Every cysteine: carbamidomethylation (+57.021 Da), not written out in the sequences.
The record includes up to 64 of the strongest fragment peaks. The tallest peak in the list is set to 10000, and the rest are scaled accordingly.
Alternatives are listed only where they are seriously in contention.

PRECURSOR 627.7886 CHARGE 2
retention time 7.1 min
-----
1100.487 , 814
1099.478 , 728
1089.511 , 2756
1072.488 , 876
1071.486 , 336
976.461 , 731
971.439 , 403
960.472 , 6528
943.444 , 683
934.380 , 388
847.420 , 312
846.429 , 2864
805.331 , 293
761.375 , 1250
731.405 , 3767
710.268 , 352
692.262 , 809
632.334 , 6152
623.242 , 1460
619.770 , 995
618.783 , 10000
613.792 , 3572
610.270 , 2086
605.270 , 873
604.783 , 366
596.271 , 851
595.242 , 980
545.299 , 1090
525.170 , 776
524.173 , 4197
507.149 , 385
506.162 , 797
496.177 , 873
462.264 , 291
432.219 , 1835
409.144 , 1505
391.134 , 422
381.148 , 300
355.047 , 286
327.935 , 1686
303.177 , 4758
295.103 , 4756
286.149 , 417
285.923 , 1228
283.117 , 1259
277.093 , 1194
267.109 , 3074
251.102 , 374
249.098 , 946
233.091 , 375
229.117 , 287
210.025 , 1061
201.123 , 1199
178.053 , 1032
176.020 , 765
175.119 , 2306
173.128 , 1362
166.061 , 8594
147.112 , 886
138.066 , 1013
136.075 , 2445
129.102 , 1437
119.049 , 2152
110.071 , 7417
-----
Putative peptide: [Formyl]-HENDVSIEQR, fairly confident
Modifications: formylation on the N-terminus
Elemental formula: C50H79N17O21
Precursor error: -0.8 ppm
Explained intensity: 73%
Bond coverage: 9 of 9
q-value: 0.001
Residues the ladder does not order: none
Peak labels: 175.119 y1, 303.177 y2, 432.219 y3, 545.299 y4, 632.334 y5, 731.405 y6, 846.429 y7, 960.472 y8, 1089.511 y9, 166.061 b1, 295.103 b2, 409.144 b3, 524.173 b4, 623.242 b5, 710.268 b6, 286.149 y2-NH3, 943.444 y8-NH3, 1072.488 y9-NH3, 277.093 b2-H2O, 391.134 b3-H2O, 506.162 b4-H2O, 507.149 b4-NH3, 692.262 b6-H2O, 934.380 b8-H2O, 138.066 a1, 267.109 a2, 381.148 a3, 496.177 a4, 595.242 a5, 618.783 precursor-H2O(2+), 173.128 internal-SI-CO, 201.123 internal-SI, 110.071 H immonium

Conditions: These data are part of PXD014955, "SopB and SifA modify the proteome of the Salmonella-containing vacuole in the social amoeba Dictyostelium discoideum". The study's record names Dictyostelium discoideum and Salmonella enterica subsp. enterica serovar Typhimurium str. 14028S. The study asks how the Salmonella Typhimurium effectors SopB and SifA remodel the Salmonella-containing vacuole in the amoeba Dictyostelium discoideum. Fractions enriched in the vacuoles were isolated from amoebae infected with wild-type, sopB or sifA bacteria and analysed by gel-fractionated shotgun proteomics. Recorded for this sample: fraction: gel slice 1. Enzyme used for proteolysis: trypsin. The mass spectrometer used was Q Exactive, with HCD as the fragmentation method.